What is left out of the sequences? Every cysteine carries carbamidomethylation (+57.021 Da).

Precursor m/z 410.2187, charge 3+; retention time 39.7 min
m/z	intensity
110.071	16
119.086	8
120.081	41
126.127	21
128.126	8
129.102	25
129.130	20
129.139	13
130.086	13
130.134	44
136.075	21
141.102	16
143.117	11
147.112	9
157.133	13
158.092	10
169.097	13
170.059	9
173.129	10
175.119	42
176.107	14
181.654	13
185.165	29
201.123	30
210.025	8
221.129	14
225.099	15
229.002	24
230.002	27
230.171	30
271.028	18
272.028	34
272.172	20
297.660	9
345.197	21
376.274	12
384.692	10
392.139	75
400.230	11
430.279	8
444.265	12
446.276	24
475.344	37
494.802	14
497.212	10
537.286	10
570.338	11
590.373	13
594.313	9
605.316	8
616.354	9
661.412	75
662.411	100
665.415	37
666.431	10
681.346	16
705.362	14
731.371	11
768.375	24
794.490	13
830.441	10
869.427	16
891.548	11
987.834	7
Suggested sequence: IVFTSSGHQPR
How sure: 99%
Chemical formula: C54H85N17O16 | Mass error: -1.4 ppm | Share of listed intensity explained: 20% | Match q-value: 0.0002 | Species: Mycobacterium tuberculosis | Measured neutral mass: 1227.634 Da
Fragment ions:
imm H: 110.07
imm F: 120.08
y1-17: 158.09
y1: 175.12
a2: 185.17
y2: 272.17
y5^2: 297.66
y7^2: 384.69
y3: 400.23
y4: 537.29
y5: 594.31
y6: 681.35
y7: 768.38
y8: 869.43

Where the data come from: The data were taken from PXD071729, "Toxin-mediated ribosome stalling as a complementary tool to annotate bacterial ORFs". The sample was sourced from Mycobacterium tuberculosis H37Rv. Proteolysis: trypsin. Instrument used: Orbitrap Eclipse.